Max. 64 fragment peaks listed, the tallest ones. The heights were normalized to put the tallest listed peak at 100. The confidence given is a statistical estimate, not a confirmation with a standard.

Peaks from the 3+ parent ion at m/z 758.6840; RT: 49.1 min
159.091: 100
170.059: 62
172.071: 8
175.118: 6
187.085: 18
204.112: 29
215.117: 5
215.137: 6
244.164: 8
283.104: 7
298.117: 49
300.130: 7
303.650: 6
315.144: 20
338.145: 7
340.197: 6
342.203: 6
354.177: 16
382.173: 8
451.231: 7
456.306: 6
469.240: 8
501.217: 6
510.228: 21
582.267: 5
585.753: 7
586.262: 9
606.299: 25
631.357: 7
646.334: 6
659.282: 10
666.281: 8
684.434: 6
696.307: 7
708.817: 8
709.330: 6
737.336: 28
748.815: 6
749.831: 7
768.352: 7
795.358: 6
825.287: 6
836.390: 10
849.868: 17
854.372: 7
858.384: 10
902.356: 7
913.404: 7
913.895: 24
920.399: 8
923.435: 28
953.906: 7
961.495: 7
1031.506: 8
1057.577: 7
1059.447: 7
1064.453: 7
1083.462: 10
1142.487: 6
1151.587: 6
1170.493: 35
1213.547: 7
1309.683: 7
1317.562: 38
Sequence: SRWQQGNVFSC(+57.02)SVMHEALH at M+1 [probable]
Modified residues: carbamidomethylation on C11
Residues whose order the peaks leave open: S1-Q4, Q5-N7, A17-H19
Fragment ions: 340.20: y(3), 469.24: y(4), 606.30: y(5), 303.65: y(5) 2+, 737.34: y(6), 836.39: y(7), 923.44: y(8), 1083.46: y(9), 1170.49: y(10), 585.75: y(10) 2+, 1317.56: y(11), 659.28: y(11) 2+, 708.82: y(12) 2+, 858.38: y(15) 2+, 451.23: y(4)-H2O, 849.87: y(15)-NH3 2+, 913.40: y(16)-H2O 2+, 913.90: y(16)-NH3 2+, 172.07: int(GN), 300.13: int(QGN), 315.14: int(WQ), 338.15: int(HEA), 159.09: imm(W)

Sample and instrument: The material is from Homo sapiens. Sample details: material: urine; method: MStern blot, Q Exactive, 75 min gradient, DDA. Fragmented by HCD.